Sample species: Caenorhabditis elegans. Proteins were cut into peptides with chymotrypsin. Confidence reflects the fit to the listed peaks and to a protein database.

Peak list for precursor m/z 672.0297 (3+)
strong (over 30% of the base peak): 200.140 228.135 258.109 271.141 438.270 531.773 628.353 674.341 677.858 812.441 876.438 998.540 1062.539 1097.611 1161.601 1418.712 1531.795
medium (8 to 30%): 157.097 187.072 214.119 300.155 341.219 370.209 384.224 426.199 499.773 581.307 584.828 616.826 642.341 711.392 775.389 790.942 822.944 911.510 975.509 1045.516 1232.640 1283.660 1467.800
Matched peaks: y6 at 628.353; y7 at 775.389; y8 at 876.438; y9 at 975.509; y10 at 1062.539; y10(2+) at 531.773; y11 at 1161.601; y11(2+) at 581.307; y12 at 1232.640; y12(2+) at 616.826; y13(2+) at 674.341; y14 at 1418.712; y15 at 1531.795; y16(2+) at 822.944; b2 at 157.097; b4 at 370.209; y7-CH4SO at 711.392; y8-CH4SO at 812.441; y9-CH4SO at 911.510; y10-CH4SO at 998.540; y10-NH3 at 1045.516; y10-CH4SO(2+) at 499.773; y11-CH4SO at 1097.611; y12-CH4SO(2+) at 584.828; y13-CH4SO(2+) at 642.341; y15-CH4SO at 1467.800; y16-CH4SO(2+) at 790.942; AD internal at 187.072; NL-CO internal at 200.140; VN internal at 214.119; NL internal at 228.135; ADA internal at 258.109; GVN internal at 271.141; LAD internal at 300.155; NLL internal at 341.219; GVNL internal at 384.224
Candidate: VGVNLLADAVSVTM(ox)GPKGRN
P(correct): 98%
Chemical formula: C85H148N26O28S | Theoretical neutral mass: 2013.0677 Da | Explained intensity: 92% | Bond coverage: 12 of 19 | Protein's organism: Caenorhabditis elegans | Neutral mass: 2013.067 Da | Residues the ladder does not order: V1-G2, V3-N4, G15-N20